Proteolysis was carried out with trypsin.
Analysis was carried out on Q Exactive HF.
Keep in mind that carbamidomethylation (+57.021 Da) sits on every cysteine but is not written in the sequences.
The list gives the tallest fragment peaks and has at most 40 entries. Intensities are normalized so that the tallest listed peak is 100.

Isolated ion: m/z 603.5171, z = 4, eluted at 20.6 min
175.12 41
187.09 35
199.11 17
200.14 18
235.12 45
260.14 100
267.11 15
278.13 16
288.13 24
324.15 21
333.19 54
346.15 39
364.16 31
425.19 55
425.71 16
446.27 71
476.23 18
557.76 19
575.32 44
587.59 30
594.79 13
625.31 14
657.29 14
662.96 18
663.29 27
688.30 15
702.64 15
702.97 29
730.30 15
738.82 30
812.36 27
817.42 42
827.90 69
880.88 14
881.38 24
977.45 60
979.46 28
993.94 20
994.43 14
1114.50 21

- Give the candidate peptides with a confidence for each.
  TWHPEHFTCTHCNQELGTR
Probability: 0.99

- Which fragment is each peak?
  175.12: y1
235.12: int(HP)
260.14: a2
267.11: int(EH)
288.13: b2
324.15: int(WH)
333.19: y3
346.15: int(HPE-H2O)
364.16: int(HPE)
425.19: b3
446.27: y4
557.76: y9++
575.32: y5
587.59: y14+++
662.96: y16+++
663.29: y16+++ iso1
688.30: y11++
730.30: y12-NH3++
738.82: y12++
812.36: y13++
817.42: y7
880.88: y14++
881.38: y14++ iso1
977.45: y8
993.94: y16++
1114.50: y9

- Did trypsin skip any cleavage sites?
  It has none.